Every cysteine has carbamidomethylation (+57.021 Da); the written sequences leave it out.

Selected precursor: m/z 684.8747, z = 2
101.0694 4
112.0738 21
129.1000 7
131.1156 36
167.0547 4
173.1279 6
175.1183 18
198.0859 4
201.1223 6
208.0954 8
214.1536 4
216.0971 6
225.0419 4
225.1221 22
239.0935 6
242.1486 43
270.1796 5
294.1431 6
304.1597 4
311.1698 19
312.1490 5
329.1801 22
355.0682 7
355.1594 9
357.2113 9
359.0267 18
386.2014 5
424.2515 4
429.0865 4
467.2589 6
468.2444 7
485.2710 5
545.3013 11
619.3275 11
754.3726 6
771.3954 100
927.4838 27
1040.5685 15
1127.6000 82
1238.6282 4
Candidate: IQSLK[Formyl]PEQIER, probability 90%
Precursor mass error: -4.4 ppm
Order not shown by the fragments: I1-Q2, P6-E7, Q8-I9
What each peak is: 771.3954 [y6] | 1127.6000 [y9] | 242.1486 [b2] | 927.4838 [y7] | 329.1801 [b3] | 225.1221 [b2-NH3] | 311.1698 [b3-H2O] | 175.1183 [y1] | 1040.5685 [y8] | 545.3013 [y4] | 619.3275 [y10-H2O++] | 357.2113 [int SLK[Formyl]] | 355.1594 [int PEQ] | 468.2444 [b8-NH3++] | 173.1279 [int SL-CO] | 216.0971 [int QS] | 754.3726 [y6-NH3] | 201.1223 [int SL] | 386.2014 [y6++] | 270.1796 [int LK[Formyl]] | 485.2710 [int QSLK[Formyl]] | 424.2515 [b4-H2O] | 198.0859 [int QS-H2O] | 1238.6282 [y10-NH3] | 214.1536 [a2] | 304.1597 [y2] | 101.0694 [immonium Q]

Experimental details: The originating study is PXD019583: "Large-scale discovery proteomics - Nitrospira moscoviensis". Source organism: Nitrospira moscoviensis. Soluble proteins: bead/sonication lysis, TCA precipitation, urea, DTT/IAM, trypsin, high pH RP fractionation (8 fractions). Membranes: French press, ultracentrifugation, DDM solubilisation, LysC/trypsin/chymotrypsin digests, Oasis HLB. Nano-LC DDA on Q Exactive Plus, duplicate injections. Recorded for this sample: run type: fraction series; strain: M-1; genome: NZ_CP011801.1; material: cells; medium: NOB mineral salts medium with nitrite; setting: membrane bioreactor, steady state; extract: soluble protein fraction, high pH reversed-phase fractionated; fraction: high pH fraction 3. Protein digestion was performed with trypsin.